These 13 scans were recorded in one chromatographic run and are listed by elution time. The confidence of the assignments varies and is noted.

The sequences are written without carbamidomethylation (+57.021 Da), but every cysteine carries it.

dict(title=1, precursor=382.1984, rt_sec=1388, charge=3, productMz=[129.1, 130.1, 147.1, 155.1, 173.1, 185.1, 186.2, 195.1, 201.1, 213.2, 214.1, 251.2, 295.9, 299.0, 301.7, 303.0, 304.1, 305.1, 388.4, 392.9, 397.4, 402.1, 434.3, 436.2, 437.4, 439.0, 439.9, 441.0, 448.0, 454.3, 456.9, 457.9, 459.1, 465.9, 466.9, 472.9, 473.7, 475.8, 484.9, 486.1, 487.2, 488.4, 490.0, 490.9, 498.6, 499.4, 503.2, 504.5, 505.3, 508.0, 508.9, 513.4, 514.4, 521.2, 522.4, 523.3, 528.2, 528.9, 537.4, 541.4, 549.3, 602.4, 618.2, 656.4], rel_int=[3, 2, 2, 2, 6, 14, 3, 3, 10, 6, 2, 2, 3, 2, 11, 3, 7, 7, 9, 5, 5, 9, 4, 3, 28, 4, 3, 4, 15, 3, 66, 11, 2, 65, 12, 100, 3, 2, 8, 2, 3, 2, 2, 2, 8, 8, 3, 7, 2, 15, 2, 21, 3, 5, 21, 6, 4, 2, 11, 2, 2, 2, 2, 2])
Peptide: not identified
Neutral mass: 1143.573 Da

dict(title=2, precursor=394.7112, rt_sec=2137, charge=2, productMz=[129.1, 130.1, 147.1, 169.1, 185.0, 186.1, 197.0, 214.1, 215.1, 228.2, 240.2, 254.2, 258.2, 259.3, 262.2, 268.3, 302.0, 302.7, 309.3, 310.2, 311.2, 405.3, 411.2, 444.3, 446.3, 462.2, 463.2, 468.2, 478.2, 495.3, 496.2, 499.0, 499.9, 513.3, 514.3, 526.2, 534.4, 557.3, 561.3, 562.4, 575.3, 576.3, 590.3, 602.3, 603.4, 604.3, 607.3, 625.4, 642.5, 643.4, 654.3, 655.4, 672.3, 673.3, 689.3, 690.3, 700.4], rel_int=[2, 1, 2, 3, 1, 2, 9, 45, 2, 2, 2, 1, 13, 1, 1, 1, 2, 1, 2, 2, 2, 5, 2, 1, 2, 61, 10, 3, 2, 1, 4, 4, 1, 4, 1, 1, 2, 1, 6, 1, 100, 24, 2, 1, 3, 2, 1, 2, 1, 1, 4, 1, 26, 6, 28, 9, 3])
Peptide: VNLGEEK (prob. 0.95)
Molecular formula: C33H57N9O13; Explained intensity: 81%; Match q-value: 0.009; Protein match: Uncharacterized protein (B9G79_15840, A0A1Z3NBS9); Neutral mass: 787.408 Da
Peak labels:
- 575.3: y5
- 462.2: y4
- 214.1: b2
- 689.3: y6
- 672.3: y6-NH3
- 576.3: y5 isotope
- 258.2: y2-H2O
- 463.2: y4 isotope
- 690.3: y6 isotope
- 197.0: b2-NH3
- 673.3: y6-NH3 isotope
- 405.3: y3
- 496.2: b5-NH3
- 513.3: b5
- 310.2: b3-NH3
- 514.3: b5 isotope

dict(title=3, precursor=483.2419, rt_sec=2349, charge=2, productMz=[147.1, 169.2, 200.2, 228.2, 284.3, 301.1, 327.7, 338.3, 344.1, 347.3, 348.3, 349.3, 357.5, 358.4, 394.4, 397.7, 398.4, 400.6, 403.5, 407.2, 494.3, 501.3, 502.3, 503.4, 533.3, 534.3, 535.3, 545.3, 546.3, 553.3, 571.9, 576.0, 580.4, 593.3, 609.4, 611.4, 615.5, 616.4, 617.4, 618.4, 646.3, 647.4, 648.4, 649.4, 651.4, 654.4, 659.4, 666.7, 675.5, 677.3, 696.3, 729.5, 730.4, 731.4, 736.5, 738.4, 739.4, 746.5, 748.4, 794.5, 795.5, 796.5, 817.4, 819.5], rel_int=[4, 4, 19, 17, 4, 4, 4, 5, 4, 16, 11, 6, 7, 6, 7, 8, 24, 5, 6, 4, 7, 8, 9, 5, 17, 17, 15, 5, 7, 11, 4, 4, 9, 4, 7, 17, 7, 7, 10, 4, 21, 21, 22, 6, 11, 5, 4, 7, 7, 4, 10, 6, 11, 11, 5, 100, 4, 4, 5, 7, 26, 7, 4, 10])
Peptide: unknown
Neutral mass: 964.469 Da

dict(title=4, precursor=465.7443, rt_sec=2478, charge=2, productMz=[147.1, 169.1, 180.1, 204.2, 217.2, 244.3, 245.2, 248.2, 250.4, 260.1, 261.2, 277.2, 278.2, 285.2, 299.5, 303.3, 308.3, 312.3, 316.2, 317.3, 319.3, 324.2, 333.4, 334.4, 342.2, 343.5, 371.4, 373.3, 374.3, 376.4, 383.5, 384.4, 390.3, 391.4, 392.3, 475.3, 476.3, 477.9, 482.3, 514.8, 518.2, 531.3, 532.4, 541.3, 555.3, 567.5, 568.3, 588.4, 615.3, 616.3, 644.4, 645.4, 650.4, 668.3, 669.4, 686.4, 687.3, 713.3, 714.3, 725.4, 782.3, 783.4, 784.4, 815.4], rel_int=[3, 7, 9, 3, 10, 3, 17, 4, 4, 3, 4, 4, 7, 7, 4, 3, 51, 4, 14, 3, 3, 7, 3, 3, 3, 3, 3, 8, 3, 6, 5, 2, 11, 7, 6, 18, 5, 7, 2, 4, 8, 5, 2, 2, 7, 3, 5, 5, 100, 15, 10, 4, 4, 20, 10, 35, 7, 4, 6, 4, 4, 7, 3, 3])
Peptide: FPAPQGGTR (prob. 0.95)
Molecular formula: C41H63N13O12; Explained intensity: 55%; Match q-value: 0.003; Protein match: AgmX/PglI C-terminal domain-containing protein (B9G79_11440, A0A1Z3N9K6); Neutral mass: 929.474 Da
Peak labels:
- 615.3: y6
- 308.3: y6++
- 686.4: y7
- 668.3: y7-H2O
- 245.2: b2
- 616.3: y6 isotope
- 316.2: b3
- 390.3: y4
- 217.2: a2
- 518.2: y5
- 687.3: y7 isotope
- 783.4: y8
- 784.4: y8 isotope
- 541.3: b5

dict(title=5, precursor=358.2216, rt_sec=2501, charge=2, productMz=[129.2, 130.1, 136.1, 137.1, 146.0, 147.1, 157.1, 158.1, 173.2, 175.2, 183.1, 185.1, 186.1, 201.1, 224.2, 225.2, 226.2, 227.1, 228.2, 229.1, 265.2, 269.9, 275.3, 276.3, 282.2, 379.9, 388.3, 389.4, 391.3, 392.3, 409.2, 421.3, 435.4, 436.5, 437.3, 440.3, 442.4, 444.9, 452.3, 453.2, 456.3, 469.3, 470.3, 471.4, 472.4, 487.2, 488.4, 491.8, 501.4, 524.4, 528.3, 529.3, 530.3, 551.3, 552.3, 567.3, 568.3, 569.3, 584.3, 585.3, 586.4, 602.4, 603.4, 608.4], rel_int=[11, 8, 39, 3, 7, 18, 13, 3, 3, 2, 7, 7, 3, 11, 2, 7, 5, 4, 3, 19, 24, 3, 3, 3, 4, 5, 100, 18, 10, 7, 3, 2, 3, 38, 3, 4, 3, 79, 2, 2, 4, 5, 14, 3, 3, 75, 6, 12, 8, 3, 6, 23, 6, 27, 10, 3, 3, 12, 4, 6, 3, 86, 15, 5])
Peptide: not identified
Neutral mass: 714.429 Da

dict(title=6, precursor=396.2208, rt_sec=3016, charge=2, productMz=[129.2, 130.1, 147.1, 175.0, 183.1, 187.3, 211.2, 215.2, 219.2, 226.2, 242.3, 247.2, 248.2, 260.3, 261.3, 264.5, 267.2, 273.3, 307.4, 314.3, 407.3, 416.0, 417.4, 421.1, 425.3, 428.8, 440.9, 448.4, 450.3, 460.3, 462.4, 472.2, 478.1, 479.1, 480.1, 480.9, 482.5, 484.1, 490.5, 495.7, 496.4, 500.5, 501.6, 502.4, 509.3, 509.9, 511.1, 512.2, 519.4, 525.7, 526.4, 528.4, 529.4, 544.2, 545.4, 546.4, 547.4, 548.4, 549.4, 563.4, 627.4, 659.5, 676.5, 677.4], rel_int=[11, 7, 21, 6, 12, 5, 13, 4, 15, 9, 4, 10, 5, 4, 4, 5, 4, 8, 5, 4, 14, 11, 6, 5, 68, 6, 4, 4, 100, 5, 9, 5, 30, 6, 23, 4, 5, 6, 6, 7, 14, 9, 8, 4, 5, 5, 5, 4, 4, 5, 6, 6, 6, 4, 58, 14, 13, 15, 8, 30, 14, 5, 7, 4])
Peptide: no reliable match
Neutral mass: 790.427 Da

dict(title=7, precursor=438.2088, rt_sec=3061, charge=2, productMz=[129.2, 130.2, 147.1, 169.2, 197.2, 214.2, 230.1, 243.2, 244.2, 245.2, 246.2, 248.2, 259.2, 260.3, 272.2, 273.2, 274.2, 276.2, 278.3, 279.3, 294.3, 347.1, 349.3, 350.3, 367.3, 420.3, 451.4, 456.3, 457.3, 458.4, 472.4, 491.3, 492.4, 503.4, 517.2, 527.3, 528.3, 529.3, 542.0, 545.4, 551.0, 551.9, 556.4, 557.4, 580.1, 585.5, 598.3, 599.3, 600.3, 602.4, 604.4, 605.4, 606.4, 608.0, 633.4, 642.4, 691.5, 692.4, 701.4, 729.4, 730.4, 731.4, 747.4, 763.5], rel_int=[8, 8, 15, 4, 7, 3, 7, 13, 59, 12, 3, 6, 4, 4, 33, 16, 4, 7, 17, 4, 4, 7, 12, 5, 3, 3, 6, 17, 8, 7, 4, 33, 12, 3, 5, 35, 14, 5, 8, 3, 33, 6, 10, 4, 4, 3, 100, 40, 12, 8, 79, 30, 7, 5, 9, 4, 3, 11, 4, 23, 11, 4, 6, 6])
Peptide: QLDNEEK (prob. 0.30) or GADIDQEK (prob. 0.25)
More than one peptide fits the precursor and some of the fragments.
Neutral mass: 874.403 Da
Peak labels (top candidate):
- 729.4: b6
- 147.1: y1
- 730.4: b6 isotope
- 129.2: y1-H2O
- 276.2: y2
- 747.4: y6
- 259.2: y2-NH3
- 214.2: a2

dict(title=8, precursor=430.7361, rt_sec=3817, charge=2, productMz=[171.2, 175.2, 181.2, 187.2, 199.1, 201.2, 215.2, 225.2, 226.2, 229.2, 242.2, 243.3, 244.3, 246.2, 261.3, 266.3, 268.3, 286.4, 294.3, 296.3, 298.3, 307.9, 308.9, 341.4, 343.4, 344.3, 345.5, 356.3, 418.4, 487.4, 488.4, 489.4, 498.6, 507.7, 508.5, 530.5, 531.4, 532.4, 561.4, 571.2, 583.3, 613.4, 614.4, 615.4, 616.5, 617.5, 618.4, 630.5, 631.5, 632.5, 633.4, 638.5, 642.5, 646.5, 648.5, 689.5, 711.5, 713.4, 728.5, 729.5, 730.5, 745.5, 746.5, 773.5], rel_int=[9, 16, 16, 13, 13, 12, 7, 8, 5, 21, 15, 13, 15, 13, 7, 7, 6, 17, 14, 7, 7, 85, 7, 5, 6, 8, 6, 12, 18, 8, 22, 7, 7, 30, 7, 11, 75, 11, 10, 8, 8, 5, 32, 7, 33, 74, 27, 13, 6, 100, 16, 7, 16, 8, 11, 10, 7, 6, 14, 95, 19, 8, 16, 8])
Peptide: MPTISGVR (prob. 0.85)
Molecular formula: C36H65N11O11S; Explained intensity: 43%; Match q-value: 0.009; Protein match: Glutamine--tRNA ligase (glnS, A0A1Z3N9S1); Neutral mass: 859.458 Da
Peak labels:
- 632.5: y6
- 729.5: y7
- 307.9: y6-H2O++
- 531.4: y5
- 229.2: b2
- 730.5: y7 isotope
- 418.4: y4
- 175.2: y1
- 633.4: y6 isotope
- 201.2: a2
- 532.4: y5 isotope
- 711.5: y7-H2O
- 266.3: y5++

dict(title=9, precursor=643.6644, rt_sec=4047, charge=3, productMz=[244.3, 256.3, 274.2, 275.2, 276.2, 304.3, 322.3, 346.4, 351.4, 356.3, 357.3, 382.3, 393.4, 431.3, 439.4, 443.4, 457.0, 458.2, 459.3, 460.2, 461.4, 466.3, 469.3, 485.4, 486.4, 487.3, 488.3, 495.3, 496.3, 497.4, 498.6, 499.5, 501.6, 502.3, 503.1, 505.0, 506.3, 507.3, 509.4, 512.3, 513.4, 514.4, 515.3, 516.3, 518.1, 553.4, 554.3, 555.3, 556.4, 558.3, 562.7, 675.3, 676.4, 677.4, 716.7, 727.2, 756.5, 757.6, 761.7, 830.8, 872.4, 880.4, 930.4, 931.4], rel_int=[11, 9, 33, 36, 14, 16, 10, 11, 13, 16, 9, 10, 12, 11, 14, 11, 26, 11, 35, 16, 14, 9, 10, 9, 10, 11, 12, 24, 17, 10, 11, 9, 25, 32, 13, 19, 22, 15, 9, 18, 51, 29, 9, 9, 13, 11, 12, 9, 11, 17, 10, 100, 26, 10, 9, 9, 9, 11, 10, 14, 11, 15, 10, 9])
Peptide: no reliable match
Neutral mass: 1927.971 Da

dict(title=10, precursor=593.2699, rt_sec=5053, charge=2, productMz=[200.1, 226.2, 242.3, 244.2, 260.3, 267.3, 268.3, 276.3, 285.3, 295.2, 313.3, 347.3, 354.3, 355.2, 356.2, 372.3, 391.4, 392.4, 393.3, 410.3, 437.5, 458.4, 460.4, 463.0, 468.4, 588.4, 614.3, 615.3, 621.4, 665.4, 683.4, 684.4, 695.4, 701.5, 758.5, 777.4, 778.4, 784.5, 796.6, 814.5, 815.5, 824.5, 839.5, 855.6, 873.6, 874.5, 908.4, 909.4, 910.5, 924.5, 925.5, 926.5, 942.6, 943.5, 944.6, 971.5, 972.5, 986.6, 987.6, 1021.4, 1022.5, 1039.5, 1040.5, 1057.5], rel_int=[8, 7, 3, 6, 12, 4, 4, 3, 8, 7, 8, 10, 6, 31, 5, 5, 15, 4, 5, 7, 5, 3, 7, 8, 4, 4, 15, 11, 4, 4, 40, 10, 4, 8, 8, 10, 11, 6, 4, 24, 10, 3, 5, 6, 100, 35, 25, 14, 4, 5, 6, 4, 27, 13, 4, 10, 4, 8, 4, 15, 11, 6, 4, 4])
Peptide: no reliable match
Neutral mass: 1184.525 Da

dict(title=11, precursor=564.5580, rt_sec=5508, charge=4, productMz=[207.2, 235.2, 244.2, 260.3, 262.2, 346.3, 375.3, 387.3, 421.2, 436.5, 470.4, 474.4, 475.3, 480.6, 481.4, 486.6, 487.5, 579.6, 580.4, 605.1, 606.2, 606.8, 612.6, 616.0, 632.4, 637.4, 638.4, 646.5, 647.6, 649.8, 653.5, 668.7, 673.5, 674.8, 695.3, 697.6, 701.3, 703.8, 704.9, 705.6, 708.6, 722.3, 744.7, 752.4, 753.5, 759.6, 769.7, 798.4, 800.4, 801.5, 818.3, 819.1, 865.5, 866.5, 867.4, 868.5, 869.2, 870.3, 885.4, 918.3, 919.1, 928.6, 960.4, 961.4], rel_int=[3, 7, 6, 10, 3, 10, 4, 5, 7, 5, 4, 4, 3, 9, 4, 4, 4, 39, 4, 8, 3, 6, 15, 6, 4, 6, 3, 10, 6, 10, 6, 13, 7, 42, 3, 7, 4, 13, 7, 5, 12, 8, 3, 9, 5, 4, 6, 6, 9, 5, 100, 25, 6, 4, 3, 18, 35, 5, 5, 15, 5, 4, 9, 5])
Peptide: no peptide assigned
Neutral mass: 2254.203 Da

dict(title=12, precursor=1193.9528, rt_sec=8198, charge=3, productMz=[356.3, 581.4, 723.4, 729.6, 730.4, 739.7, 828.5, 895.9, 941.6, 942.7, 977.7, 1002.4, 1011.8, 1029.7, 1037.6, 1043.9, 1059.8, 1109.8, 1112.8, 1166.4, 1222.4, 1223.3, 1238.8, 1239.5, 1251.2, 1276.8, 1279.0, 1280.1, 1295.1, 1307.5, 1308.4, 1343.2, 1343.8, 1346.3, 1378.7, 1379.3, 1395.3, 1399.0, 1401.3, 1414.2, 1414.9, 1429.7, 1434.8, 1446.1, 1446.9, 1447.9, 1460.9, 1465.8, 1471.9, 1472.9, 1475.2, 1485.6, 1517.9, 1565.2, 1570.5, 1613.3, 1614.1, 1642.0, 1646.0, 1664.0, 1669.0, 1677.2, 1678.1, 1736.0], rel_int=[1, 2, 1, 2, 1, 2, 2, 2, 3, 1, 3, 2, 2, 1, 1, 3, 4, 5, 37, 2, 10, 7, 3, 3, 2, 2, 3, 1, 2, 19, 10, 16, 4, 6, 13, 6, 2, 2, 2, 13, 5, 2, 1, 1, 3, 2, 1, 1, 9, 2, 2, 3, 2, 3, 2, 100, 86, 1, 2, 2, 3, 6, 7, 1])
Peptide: NIQPWDAAAGILLVEEAGGVVQTYRGEAYTPYK (prob. 0.90)
Molecular formula: C163H247N41O50; Explained intensity: 42%; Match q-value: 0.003; Protein match: Inositol-1-monophosphatase (B9G79_02775, A0A1Z3N521); Neutral mass: 3578.837 Da
Peak labels:
- 1613.3: y30++
- 1307.5: y24++
- 1343.2: y25++
- 1378.7: y26++
- 1414.2: y27++
- 1222.4: y22++
- 1677.2: y31++
- 1346.3: b26-H2O++
- 1059.8: y19++
- 1279.0: y23++

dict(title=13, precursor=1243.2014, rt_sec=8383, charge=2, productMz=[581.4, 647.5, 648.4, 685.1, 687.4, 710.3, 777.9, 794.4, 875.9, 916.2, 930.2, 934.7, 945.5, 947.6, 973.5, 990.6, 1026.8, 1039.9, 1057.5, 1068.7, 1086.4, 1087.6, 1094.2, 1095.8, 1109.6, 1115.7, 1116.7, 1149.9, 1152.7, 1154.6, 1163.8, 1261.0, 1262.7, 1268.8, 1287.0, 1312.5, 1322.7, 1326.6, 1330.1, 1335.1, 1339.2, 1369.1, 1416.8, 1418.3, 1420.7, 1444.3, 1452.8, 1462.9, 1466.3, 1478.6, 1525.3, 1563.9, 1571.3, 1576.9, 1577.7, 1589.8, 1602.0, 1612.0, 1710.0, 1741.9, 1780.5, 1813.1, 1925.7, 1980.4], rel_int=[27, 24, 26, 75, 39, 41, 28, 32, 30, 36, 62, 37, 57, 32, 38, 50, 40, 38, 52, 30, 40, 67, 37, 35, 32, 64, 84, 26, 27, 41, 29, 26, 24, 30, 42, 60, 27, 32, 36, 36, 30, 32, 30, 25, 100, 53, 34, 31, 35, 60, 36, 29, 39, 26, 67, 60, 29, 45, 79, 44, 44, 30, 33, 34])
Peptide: unknown
Neutral mass: 2484.388 Da

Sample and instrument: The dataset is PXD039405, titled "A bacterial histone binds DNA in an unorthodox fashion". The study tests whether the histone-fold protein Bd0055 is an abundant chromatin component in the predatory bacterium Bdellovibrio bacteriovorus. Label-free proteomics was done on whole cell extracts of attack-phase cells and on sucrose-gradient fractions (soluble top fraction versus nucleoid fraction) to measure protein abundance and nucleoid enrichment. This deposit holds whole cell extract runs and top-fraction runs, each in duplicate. Recorded for this sample: organism: Bdellovibrio bacteriovorus; material: cells; extract: sucrose gradient top fraction (soluble cytosolic proteins); method: LTQ Orbitrap Velos, CID, 120 min stepped gradient. Enzyme used for proteolysis: trypsin. MS2 fragmentation method: CID. Fragment masses are of low resolution, good to about 0.5 m/z.